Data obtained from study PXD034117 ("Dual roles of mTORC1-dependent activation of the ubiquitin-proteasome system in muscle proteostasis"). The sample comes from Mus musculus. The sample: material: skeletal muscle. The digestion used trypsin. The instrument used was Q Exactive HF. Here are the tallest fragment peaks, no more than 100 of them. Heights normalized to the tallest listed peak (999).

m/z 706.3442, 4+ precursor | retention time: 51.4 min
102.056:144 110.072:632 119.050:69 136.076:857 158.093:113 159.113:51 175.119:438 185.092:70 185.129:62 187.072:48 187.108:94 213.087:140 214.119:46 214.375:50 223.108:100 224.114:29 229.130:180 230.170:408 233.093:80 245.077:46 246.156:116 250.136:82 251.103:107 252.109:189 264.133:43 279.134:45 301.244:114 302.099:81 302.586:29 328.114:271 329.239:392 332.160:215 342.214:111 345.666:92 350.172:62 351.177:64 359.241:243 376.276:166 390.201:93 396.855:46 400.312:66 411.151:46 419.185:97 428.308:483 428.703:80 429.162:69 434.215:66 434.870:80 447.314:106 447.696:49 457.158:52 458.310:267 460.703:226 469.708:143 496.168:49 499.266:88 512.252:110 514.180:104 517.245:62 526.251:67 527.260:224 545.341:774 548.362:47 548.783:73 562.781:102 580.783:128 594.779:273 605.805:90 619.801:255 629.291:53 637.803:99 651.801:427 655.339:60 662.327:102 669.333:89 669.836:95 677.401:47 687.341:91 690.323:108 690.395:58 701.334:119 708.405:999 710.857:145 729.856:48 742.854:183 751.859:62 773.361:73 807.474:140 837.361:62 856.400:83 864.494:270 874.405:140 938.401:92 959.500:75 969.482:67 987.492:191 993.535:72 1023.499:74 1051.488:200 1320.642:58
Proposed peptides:
- (tmt)-C(cam)HYM(ox)TIHNVTPDDEGVYSVIAR: high, 99%
PTMs: a TMT 6/10/11-plex tag on the N-terminus, carbamidomethylation on C1 and oxidation on M4 | Precursor mass error: +3.9 ppm | Intensity explained: 75% | Bonds covered: 19 of 21 | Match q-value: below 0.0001 | Protein: Titin (Ttn, A2ASS6) | Protein's organism: Mus musculus | Neutral mass: 2821.348 Da | Stretches of unproven order: P11-D13
Fragment annotation:
| m/z | ion |
|---|---|
| 102.056 | immonium E |
| 110.072 | immonium H |
| 136.076 | immonium Y |
| 158.093 | y1-17 |
| 159.113 | internal SV-28 |
| 175.119 | y1 |
| 185.092 | internal PD-28 |
| 185.129 | internal IA |
| 187.072 | internal EG |
| 187.108 | internal SV |
| 213.087 | internal PD |
| 214.119 | internal NV |
| 223.108 | internal YS-28 |
| 224.114 | internal HN-28 |
| 229.130 | y2-17 |
| 230.170 | tag ion |
| 233.093 | internal YS-18 |
| 245.077 | internal DE |
| 246.156 | y2 |
| 251.103 | internal YS |
| 252.109 | internal HN |
| 264.133 | b2^2+ |
| 302.099 | internal DEG |
| 328.114 | internal PDD |
| 332.160 | internal VYS-18 |
| 342.214 | y3-17 |
| 345.666 | b3^2+ |
| 350.172 | internal VYS |
| 351.177 | internal HNV |
| 359.241 | y3 |
| 390.201 | b1 |
| 396.855 | b7^3+ |
| 419.185 | b4^2+ |
| 429.162 | internal TPDD |
| 434.870 | b8^3+ |
| 457.158 | internal PDDE |
| 458.310 | y4 |
| 460.703 | b5-18^2+ |
| 469.708 | b5^2+ |
| 499.266 | a2 |
| 514.180 | internal PDDEG |
| 517.245 | b6-18^2+ |
| 526.251 | b6^2+ |
| 527.260 | b2 |
| 545.341 | y5 |
| 594.779 | b7^2+ |
| 651.801 | b8^2+ |
| 662.327 | a3 |
| 690.323 | b3 |
| 690.395 | y6-18 |
| 701.334 | b9^2+ |
| 708.405 | y6 |
| 742.854 | b10-18^2+ |
| 751.859 | b10^2+ |
| 773.361 | b4-64 |
| 807.474 | y7 |
| 837.361 | b4 |
| 864.494 | y8 |
| 874.405 | b5-64 |
| 938.401 | b5 |
| 987.492 | b6-64 |
| 993.535 | y9 |
| 1023.499 | a6 |
| 1051.488 | b6 |
| 1320.642 | y12 |